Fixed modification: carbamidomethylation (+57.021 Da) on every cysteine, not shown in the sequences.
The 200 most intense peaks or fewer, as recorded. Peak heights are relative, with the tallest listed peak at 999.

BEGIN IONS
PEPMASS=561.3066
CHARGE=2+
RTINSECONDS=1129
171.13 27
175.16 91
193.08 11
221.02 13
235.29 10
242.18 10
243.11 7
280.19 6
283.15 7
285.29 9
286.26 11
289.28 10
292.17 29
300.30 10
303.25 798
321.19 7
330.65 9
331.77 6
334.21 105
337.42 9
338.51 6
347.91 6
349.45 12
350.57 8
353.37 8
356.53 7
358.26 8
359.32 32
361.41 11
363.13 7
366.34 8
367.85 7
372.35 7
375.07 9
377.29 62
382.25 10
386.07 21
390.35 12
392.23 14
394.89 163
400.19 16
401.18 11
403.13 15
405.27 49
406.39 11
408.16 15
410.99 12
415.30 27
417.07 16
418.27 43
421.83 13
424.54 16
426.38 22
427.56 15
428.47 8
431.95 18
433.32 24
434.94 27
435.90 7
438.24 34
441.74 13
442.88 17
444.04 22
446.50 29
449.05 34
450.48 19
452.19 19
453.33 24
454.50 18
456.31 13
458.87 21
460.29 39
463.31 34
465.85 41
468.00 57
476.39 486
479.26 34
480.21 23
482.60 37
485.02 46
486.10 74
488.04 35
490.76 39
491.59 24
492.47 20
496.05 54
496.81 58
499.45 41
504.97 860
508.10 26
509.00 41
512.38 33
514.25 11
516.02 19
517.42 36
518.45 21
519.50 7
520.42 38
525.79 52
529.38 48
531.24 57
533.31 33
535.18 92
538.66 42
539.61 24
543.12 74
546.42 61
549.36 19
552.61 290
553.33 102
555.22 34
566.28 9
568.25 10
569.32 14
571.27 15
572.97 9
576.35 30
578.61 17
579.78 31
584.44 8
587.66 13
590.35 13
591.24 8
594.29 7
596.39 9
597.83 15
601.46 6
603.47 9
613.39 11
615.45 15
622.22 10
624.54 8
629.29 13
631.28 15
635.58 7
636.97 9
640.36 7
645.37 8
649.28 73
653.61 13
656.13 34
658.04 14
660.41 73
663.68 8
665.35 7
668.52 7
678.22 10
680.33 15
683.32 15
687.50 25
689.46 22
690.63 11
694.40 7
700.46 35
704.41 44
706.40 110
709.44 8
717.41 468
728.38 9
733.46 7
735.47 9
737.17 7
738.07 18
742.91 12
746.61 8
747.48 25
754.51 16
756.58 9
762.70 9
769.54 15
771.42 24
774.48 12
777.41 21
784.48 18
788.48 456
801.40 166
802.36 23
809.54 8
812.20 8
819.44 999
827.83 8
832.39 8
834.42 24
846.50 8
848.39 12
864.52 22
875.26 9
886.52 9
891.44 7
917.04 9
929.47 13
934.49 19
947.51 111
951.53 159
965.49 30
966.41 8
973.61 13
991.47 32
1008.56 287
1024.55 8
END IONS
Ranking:
#1 IGYAGNKDKR	0.99
Modified residues: none
Precursor mass error: -0.2 ppm
Explained intensity: 63%
Backbone bonds with an ion: 9 of 9
Measured neutral mass: 1120.599 Da
Order taken from the database: none
Peak assignments: 171.13 b2 | 175.16 y1 | 303.25 y2 | 334.21 b3 | 377.29 a4 | 394.89 y7²⁺ | 405.27 b4 | 406.39 b4+i | 418.27 y3 | 476.39 y8²⁺ | 504.97 y9²⁺ | 529.38 y4-NH3 | 546.42 y4 | 552.61 precursor-H2O²⁺ | 576.35 b6 | 660.41 y5 | 704.41 b7 | 717.41 y6 | 771.42 y7-NH3 | 788.48 y7 | 801.40 b8-H2O | 819.44 b8 | 947.51 b9 | 951.53 y8 | 1008.56 y9

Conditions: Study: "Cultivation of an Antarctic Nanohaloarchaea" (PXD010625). Sample conditions: run type: fraction series; organism: Candidatus Nanohaloarchaeum antarcticus with Halorubrum lacusprofundi (enrichment co-culture); material: cells (whole cell protein extract); extract: SDS-PAGE gel slice, in-gel trypsin digest; fraction: gel slice below 52 kDa. The protein sample was treated with trypsin for digestion. The instrument used was Orbitrap Fusion Lumos. Fragments were measured at unit resolution, so match them within 0.5 m/z.